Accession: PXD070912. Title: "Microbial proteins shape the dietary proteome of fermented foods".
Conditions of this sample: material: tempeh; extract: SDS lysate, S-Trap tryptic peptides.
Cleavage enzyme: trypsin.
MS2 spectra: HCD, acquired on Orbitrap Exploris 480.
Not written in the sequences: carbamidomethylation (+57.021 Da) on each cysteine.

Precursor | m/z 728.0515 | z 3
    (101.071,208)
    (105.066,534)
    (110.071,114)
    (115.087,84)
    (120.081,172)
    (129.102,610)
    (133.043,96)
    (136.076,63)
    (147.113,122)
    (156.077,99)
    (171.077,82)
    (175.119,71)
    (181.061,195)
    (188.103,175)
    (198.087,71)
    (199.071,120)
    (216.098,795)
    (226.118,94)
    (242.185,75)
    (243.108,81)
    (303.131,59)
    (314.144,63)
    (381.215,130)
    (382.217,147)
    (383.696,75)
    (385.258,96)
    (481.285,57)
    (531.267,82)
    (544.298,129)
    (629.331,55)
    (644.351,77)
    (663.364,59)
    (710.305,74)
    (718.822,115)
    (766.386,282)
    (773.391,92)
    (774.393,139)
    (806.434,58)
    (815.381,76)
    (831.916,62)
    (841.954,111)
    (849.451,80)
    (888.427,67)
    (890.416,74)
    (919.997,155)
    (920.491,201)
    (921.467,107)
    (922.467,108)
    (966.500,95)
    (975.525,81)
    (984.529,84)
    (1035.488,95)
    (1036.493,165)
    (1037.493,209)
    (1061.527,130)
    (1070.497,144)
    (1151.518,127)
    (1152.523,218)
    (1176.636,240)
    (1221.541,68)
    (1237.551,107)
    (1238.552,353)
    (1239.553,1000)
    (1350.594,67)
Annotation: 101.071 is Q immonium | 110.071 is H immonium | 156.077 is y1 | 188.103 is a2 | 198.087 is b2-18 | 199.071 is b2-17 | 216.098 is b2 | 243.108 is y2 | 314.144 is y3 | 383.696 is y7^2+ | 766.386 is y7 | 806.434 is y16^2+ | 841.954 is y17^2+ | 919.997 is y19^2+ | 920.491 is y19^2+ isotope | 966.500 is y9 | 1176.636 is y11
Call: NTQGVAGLGHAPISLPNQLASH, probability 90%
Molecular formula: C94H152N30O30
Theoretical neutral mass: 2181.1291 Da
Explained intensity: 30%
Bonds covered: 10 of 21
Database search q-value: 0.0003